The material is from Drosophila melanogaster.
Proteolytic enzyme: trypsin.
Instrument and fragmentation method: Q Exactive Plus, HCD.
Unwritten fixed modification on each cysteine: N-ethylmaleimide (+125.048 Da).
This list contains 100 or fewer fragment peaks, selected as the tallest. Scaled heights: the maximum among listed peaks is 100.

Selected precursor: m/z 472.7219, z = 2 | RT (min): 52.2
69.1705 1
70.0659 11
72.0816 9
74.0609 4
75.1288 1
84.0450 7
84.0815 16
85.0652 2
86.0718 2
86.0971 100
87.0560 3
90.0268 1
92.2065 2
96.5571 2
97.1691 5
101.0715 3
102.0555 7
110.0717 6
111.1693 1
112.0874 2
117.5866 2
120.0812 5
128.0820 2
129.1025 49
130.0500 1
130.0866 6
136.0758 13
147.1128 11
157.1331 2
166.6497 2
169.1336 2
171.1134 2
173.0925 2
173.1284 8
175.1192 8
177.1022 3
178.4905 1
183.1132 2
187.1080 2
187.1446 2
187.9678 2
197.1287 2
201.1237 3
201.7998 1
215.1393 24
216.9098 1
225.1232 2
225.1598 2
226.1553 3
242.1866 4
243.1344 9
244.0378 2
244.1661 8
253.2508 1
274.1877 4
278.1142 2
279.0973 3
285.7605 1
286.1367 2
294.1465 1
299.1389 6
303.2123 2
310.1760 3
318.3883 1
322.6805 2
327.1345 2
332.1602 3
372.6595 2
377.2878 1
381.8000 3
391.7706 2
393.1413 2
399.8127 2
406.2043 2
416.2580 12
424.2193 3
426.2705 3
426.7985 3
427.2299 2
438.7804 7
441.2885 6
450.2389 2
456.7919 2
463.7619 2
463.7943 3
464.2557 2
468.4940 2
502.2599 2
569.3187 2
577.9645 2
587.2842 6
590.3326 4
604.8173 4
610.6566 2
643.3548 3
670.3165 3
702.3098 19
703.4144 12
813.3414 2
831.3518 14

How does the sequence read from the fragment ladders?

The neutral mass calculated from the precursor m/z 472.7219 and charge 2+ is 943.429 Da.

The y series is read from the C-terminus and starts from water plus a proton (19.018):
y1 147.1128: +128.0950 = K
y2 310.1760: +163.0632 = Y
y3 424.2193: +114.0433 = N
y4 587.2842: +163.0649 = Y
y5 702.3098: +115.0256 = D
y6 831.3518: +129.0420 = E
Mass difference, last y ion to MH+: 113.08 = L/I

LEDYNYK matches; calculated mass 943.429 Da. The ladders do not distinguish L from I.

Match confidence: almost certain
Fragment matches:
E-18 immonium	84.0450
K-17 immonium	84.0815
L/I immonium	86.0971
N immonium	87.0560
E immonium	102.0555
y1-18	129.1025
y1-17	130.0866
Y immonium	136.0758
y1	147.1128
a2	215.1393
b2-18	225.1232
b2	243.1344
y4^2	294.1465
y2	310.1760
int(DYN)	393.1413
y3	424.2193
y4	587.2842
y5	702.3098
y6-18	813.3414
y6	831.3518